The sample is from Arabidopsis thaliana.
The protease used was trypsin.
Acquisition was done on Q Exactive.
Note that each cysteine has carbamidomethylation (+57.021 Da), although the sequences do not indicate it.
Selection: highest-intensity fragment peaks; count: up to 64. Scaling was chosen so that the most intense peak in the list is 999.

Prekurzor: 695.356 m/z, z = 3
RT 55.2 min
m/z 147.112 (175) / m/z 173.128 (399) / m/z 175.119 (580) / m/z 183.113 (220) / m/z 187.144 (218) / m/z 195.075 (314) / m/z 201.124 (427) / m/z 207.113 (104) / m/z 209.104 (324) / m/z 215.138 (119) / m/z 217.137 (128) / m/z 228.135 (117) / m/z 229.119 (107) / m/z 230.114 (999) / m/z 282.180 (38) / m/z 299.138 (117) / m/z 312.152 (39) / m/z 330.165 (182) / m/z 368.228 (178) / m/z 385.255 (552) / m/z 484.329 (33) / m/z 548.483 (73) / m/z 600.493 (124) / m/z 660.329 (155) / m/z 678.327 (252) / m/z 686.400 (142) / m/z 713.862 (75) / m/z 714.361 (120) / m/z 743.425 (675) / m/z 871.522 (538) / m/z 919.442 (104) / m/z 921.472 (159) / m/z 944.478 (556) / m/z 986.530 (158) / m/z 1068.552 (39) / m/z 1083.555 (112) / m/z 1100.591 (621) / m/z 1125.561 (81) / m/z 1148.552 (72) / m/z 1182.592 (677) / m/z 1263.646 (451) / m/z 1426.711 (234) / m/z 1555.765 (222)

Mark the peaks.
175.119 -> y(1) | 385.255 -> y(3) | 484.329 -> y(4) | 686.400 -> y(6) | 743.425 -> y(7) | 871.522 -> y(8) | 1100.591 -> y(10) | 1263.646 -> y(11) | 1426.711 -> y(12) | 713.862 -> y(12)++ | 1555.765 -> y(13) | 230.114 -> b(2) | 368.228 -> y(3)-NH3 | 1083.555 -> y(10)-NH3 | 312.152 -> b(3)-NH3 | 173.128 -> int. VT-CO | 183.113 -> int. VT-H2O | 201.124 -> int. VT | 228.135 -> int. QV | 229.119 -> int. VE | 330.165 -> int. TVE | 714.361 -> y(12)++ 13C

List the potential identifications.
TQVTVEYYNDKGAMVPIR
Match confidence: 99%
Could also be: none

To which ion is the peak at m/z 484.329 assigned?
m/z: 484.329 | Ion: y(4) | Description: the last 4 residues (VPIR), charge 1+

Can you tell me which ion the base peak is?
At m/z 230.114: b(2), corresponding to the first 2 residues (TQ), charge 1+.